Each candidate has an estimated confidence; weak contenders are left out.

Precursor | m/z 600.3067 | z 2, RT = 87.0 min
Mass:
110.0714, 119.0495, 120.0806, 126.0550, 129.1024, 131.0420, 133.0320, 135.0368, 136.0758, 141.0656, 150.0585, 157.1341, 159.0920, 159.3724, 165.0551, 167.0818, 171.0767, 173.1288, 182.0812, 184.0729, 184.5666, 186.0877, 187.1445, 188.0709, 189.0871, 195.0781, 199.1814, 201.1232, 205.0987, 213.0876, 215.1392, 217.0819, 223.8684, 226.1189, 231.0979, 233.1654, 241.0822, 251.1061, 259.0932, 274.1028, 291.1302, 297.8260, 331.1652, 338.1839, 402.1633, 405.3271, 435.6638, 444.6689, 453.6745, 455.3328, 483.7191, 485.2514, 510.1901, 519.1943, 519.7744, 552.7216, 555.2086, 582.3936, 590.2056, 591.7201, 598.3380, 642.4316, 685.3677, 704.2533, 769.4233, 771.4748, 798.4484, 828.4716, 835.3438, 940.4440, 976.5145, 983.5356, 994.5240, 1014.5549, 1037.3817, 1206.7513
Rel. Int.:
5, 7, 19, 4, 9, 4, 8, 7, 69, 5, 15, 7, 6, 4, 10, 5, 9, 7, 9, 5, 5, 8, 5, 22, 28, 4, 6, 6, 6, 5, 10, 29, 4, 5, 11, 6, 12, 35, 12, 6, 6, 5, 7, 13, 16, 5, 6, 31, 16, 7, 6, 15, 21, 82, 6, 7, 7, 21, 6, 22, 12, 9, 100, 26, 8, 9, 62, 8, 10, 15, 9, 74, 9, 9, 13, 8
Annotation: {"y5+": 685.3677, "y8+": 983.5356, "imm. Y": 136.0758, "y6+": 798.4484, "b2+": 217.0819, "a2+": 189.0871, "imm. F": 120.0806, "b4+": 402.1633, "y3+": 485.2514, "y2+": 338.1839, "y4+": 598.3380, "y1+": 182.0812, "int GQ": 186.0877, "int IS-CO": 173.1288, "int IS": 201.1232, "b3+": 274.1028}
Peptide matches: {"SEGQISIFRY": "99%"}
Theoretical neutral mass: 1198.5982 Da | Mass error: +0.5 ppm | Bonds covered: 8 of 9 | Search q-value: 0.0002 | Protein: Attractin (ATRN, O75882) | Species: Homo sapiens | Precursor neutral mass: 1198.599 Da

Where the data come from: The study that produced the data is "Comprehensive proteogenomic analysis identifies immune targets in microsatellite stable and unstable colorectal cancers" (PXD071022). The sample was taken from Homo sapiens. Recorded for this sample: material: primary tumor tissue (colon); clinical group: colorectal signet ring cell carcinoma; extract: HLA class I peptides (W6/32 immunoprecipitation). Keep in mind that nobody digested this sample with a protease before measuring it. Instrument = Orbitrap Ascend.